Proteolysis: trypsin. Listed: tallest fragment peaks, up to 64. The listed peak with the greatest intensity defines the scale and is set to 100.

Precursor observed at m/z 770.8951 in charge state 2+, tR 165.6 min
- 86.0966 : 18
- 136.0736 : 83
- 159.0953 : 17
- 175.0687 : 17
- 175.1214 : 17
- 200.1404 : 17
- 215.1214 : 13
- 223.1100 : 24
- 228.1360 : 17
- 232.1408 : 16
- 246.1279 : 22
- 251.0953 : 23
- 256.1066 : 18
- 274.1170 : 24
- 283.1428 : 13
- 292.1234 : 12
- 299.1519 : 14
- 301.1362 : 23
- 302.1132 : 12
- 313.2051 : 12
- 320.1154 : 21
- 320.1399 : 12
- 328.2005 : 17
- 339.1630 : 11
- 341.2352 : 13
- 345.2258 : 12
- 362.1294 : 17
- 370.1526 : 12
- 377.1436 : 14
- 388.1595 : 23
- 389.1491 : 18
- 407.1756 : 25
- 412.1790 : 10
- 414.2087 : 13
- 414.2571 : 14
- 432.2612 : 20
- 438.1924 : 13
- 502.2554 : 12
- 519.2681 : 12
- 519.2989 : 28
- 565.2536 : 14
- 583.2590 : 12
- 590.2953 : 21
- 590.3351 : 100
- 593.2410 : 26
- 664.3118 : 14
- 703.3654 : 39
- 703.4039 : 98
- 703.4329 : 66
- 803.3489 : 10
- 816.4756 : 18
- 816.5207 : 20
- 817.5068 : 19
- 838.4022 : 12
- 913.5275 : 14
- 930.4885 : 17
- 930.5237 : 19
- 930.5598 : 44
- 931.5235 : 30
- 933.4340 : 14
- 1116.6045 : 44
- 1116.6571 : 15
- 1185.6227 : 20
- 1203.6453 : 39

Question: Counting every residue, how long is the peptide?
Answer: 14 amino acid residues.

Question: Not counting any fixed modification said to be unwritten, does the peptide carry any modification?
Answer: No, none.

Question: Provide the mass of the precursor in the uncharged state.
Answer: 1539.776 Da, found by subtracting 1.00728 from the m/z and multiplying the difference by 2.

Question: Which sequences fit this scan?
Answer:
- SSYSWNIIASSLGR - very strong

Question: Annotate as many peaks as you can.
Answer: y1+ = 175.1214, y2+ = 232.1408, y3+ = 345.2258, y4+ = 432.2612, y5+ = 519.2989, y6+ = 590.3351, y7+ = 703.4039, y8+ = 816.4756, y9+ = 930.5237, y10+ = 1116.6045, y11+ = 1203.6453, b2+ = 175.0687, b7+ = 838.4022, y2-NH3+ = 215.1214, y3-NH3+ = 328.2005, y4-H2O+ = 414.2571, y5-NH3+ = 502.2554, y9-NH3+ = 913.5275, y11-H2O+ = 1185.6227, b3-H2O+ = 320.1154, b5-H2O+ = 593.2410, b8-H2O+ = 933.4340, internal-NI-CO = 200.1404, internal-NI = 228.1360, internal-SW-CO = 246.1279, internal-SW-H2O = 256.1066, internal-SW = 274.1170, internal-SWN-H2O = 370.1526, internal-SWN = 388.1595, internal-WNI = 414.2087, Imm-L/I = 86.0966, Imm-Y = 136.0736

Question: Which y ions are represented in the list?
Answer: y1, y2, y3, y4, y5, y6, y7, y8, y9, y10 and y11.

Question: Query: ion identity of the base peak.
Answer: The ion at m/z 590.3351 is y6+, corresponding to the last 6 residues (ASSLGR), charge 1+.